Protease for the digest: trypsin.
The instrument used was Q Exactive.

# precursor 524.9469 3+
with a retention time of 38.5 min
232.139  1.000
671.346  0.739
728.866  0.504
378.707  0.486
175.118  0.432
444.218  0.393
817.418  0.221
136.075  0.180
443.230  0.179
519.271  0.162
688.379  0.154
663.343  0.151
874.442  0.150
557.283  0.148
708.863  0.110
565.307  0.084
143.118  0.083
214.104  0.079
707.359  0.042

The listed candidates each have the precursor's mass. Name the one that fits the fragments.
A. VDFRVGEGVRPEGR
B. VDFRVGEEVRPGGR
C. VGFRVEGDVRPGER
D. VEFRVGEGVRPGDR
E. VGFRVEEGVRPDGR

E, VGFRVEEGVRPDGR. Compare the matched b and y ions: 3 for A, 3 for B, 5 for C, 8 for D and 12 for E.

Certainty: confident, 99%
Assignments:
m/z 175.118: y1
m/z 232.139: y2
m/z 444.218: y4
m/z 378.707: y7(2+)
m/z 443.230: y8(2+)
m/z 557.283: y10(2+)
m/z 708.863: y12(2+)
m/z 688.379: b6
m/z 817.418: b7
m/z 874.442: b8
m/z 565.307: b10(2+)
m/z 671.346: b12(2+)
m/z 728.866: y13-17(2+)
m/z 519.271: precursor-17(3+)